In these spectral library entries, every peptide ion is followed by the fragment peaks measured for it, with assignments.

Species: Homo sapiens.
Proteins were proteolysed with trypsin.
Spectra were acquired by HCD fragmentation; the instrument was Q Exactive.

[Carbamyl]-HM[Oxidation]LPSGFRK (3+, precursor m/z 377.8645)
180.102, 0.11
181.072, 0.22 = b1
185.081, 0.41
210.592, 0.08
219.087, 0.11
221.104, 0.26 = b3(2+)
223.156, 0.08
233.132, 0.13
235.120, 0.09
244.165, 0.11
251.150, 0.20
257.495, 0.09
258.147, 0.13
263.079, 0.15
264.109, 0.16 = b2-CH4SO
265.904, 0.19
266.911, 0.26
267.114, 0.10
272.172, 0.10
285.101, 0.26
292.201, 0.12
311.081, 0.24
316.178, 0.32
322.187, 0.11
328.109, 0.52 = b2
332.173, 0.78
334.187, 0.34
335.148, 0.13
337.835, 0.12
346.199, 0.21 = y6(2+)
360.168, 0.29
360.814, 0.17
365.688, 0.23
396.171, 0.41
398.187, 0.24
409.221, 0.24
424.167, 0.41
424.218, 0.11
441.193, 0.28 = b3
446.275, 0.11
448.229, 0.21 = internal-SGFR
450.284, 0.17 = y3
466.242, 0.53
476.232, 0.10
481.626, 0.11
490.282, 0.11 = y4-NH3
507.304, 0.73 = y4
576.327, 0.33 = y5-H2O
577.320, 0.20
583.394, 0.29
594.336, 1.00 = y5
604.321, 0.14
648.103, 0.09
673.383, 0.13 = y6-H2O
691.385, 0.20 = y6
730.370, 0.13
760.528, 0.11
ID confidence: probable, 85%